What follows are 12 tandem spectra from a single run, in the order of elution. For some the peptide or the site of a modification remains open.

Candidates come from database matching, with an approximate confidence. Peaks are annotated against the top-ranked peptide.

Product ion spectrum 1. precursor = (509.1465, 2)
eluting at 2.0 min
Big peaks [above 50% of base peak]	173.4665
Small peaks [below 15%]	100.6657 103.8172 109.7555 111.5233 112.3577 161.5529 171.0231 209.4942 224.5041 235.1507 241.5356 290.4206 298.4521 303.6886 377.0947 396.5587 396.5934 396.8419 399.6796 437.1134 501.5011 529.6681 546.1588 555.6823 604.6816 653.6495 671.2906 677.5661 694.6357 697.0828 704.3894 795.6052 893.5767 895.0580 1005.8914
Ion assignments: no ion series assigned
Ranked matches: none found

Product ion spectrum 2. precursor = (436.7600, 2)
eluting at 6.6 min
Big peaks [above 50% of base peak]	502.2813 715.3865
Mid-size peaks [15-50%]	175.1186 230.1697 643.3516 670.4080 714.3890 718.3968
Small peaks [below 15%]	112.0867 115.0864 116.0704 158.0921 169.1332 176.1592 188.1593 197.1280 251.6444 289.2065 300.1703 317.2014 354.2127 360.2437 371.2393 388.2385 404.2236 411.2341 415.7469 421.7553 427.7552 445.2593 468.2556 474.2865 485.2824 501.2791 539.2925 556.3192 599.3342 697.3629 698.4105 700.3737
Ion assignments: 175.1186 = y1 +R; 371.2393 = y3 +PV; 485.2824 = y5 +GG; 556.3192 = y6 +A; 317.2014 = b1 +[TMT6plex]-S; 388.2385 = b2 +A; 445.2593 = b3 +G; 502.2813 = b4 +G; 599.3342 = b5 +P; 158.0921 = y1-NH3; 354.2127 = y3-NH3; 411.2341 = y4-NH3; 468.2556 = y5-NH3; 539.2925 = y6-NH3; 289.2065 = a1; 360.2437 = a2; 474.2865 = a4; 427.7552 = parent-H2O^2; 169.1332 = int. PV-CO; 197.1280 = int. PV; 112.0867 = immonium R-NH3; 230.1697 = intact tag
Ranked matches: {"[TMT6plex]-SAGGPVR": "90%"}
Bond coverage: 6 of 6

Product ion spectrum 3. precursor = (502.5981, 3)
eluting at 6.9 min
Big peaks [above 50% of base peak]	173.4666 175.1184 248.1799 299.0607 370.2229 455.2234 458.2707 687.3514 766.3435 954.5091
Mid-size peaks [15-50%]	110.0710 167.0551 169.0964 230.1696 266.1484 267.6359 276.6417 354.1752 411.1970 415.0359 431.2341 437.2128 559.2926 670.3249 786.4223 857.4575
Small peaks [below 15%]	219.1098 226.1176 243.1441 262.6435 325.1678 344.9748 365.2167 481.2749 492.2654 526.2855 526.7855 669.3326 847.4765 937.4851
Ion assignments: no ion series assigned
Ranked matches: unassigned

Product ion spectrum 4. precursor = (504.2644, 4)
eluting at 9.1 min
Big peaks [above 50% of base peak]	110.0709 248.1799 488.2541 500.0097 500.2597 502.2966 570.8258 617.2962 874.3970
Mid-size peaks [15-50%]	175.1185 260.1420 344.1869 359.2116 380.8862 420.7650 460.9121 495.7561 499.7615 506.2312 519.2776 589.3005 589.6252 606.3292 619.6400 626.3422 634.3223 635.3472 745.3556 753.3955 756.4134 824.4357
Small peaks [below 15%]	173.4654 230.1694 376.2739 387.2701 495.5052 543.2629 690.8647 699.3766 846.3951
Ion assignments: 376.2739 = y1 +K[TMT6plex]; 506.2312 = y7^2; 359.2116 = b1 +[TMT6plex]-E; 488.2541 = b2 +E; 589.3005 = b3 +T; 502.2966 = b5^2 +K[TMT6plex]G; 499.7615 = parent-H2O^4; 500.0097 = parent-NH3^4; 230.1694 = intact tag; 500.2597 = parent-NH3^4 iso1
Ranked matches: {"[TMT6plex]-EETK[TMT6plex]GESGSC[Carbamidomethyl]DK[TMT6plex]": "40%"}

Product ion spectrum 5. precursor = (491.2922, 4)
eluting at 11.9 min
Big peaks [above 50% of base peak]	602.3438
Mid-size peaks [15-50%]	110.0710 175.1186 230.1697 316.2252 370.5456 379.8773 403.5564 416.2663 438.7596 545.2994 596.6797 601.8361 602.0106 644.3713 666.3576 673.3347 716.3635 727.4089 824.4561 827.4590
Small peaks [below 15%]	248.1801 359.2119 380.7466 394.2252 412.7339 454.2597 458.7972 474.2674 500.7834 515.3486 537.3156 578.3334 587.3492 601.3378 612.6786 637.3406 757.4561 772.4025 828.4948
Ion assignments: 175.1186 = y1 +R; 316.2252 = y3^2 +VK[TMT6plex]; 380.7466 = y4^2 +E; 416.2663 = y6^3 +K[TMT6plex]E; 359.2119 = b1 +[TMT6plex]-E; 601.3378 = b3 +LE; 716.3635 = b4 +D; 537.3156 = b5^2 +K[TMT6plex]; 601.8361 = b6^2 +E; 666.3576 = b7^2 +E; 596.6797 = b9^3 +VK[TMT6plex]; 515.3486 = y2-NH3; 230.1697 = intact tag
Ranked matches: {"[TMT6plex]-ELEDK[TMT6plex]EEVK[TMT6plex]R": "90%"}
Bond coverage: 7 of 9

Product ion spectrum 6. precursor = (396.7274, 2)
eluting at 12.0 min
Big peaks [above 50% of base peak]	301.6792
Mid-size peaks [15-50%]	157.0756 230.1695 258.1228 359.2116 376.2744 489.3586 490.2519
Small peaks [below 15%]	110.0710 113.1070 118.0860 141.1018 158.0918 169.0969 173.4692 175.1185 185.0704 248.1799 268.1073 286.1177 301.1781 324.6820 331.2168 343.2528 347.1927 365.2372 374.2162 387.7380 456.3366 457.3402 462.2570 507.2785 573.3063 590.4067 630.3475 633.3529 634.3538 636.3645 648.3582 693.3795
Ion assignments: no ion series assigned
Ranked matches: none found

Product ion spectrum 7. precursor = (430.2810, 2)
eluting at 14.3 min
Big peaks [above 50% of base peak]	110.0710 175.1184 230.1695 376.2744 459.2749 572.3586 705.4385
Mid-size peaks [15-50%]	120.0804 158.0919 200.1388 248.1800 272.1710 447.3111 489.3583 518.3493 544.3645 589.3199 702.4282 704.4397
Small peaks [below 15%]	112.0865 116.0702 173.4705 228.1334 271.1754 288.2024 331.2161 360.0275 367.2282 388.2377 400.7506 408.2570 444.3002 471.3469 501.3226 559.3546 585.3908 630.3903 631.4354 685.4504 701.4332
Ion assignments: no ion series assigned
Ranked matches: not identified

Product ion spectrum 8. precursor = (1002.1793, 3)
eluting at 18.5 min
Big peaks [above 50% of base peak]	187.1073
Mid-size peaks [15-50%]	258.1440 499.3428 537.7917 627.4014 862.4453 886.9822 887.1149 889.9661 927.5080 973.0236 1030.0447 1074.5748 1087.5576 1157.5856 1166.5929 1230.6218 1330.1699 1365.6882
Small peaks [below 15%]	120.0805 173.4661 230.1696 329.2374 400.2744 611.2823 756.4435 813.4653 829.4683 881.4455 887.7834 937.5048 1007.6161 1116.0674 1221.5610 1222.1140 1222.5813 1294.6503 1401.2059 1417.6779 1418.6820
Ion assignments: no ion series assigned
Ranked matches: unassigned

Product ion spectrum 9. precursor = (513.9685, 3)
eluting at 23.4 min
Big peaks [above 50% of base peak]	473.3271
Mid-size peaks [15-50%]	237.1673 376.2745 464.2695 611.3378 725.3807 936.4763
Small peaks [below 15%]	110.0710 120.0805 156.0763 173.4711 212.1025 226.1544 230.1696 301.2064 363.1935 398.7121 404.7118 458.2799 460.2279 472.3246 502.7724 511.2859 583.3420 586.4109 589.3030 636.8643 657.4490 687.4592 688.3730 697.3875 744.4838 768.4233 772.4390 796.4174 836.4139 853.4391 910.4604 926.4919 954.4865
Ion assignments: no ion series assigned
Ranked matches: not identified

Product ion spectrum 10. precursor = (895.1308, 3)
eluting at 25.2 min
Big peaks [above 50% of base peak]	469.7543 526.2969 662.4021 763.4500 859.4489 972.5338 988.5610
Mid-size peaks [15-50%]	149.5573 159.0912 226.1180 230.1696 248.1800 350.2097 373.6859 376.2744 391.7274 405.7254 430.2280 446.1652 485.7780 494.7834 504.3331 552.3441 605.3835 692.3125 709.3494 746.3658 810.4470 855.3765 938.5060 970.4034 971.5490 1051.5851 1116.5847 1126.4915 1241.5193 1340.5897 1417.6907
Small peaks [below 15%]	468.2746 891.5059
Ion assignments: no ion series assigned
Ranked matches: unassigned

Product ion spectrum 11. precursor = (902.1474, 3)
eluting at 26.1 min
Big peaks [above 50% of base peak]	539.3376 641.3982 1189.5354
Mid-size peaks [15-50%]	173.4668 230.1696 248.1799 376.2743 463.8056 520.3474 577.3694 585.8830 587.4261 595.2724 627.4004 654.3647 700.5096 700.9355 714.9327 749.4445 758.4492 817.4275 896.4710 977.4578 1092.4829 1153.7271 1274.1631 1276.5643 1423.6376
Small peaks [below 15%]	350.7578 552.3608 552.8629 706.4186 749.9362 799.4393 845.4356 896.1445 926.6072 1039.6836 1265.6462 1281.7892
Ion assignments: no ion series assigned
Ranked matches: none found

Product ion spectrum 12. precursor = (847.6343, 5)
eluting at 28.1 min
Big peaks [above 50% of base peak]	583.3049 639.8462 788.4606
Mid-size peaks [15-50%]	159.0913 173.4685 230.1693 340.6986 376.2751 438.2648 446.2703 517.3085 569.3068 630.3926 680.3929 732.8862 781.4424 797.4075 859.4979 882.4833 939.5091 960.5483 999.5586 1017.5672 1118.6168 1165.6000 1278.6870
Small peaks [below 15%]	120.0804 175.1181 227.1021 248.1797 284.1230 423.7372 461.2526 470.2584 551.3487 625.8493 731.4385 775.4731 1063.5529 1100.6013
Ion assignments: no ion series assigned
Ranked matches: unidentified

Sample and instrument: organism=Thermochaetoides thermophila. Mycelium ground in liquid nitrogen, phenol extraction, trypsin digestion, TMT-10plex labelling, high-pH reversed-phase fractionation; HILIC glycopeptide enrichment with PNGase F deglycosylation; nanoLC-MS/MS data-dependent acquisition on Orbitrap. Sample conditions: strain: CGMCC 3.17990; material: mycelium; medium: CCM medium; time: 3 days growth; temperature: 30, 50 and 55 °C mixed in one TMT set; fraction: 6. Proteins were subjected to digestion with trypsin. Note that the data were acquired on Q Exactive Plus with HCD fragmentation.